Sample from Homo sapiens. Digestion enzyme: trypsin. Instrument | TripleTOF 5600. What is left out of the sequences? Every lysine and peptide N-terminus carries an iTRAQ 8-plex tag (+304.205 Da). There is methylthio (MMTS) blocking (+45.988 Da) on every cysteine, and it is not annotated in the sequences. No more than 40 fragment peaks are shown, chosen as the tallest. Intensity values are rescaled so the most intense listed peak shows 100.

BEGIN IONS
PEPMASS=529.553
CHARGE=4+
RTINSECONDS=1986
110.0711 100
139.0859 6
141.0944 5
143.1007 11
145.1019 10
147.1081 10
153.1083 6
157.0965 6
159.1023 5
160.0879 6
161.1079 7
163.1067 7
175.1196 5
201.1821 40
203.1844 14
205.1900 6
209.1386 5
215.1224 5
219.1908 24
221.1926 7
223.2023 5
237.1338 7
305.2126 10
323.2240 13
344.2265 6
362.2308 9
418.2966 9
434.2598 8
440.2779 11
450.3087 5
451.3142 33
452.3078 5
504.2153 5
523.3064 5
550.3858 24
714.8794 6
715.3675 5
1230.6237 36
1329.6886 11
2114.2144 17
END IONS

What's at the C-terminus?
Lysine, i.e. K.

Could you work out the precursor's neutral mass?
2114.183 Da, found by subtracting 1.00728 from the m/z and multiplying the difference by 4.

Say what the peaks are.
{"y1": 451.31, "y2": 550.39, "y3++": 344.23, "b1": 434.26, "b8": 1230.62, "b9": 1329.69, "b10++": 714.88, "int. VH-CO": 209.14, "int. VH": 237.13, "Imm-H": 110.07, "tag ion": 305.21}

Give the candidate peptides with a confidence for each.
ERHPGSFDVVHVK (almost certain, 99%)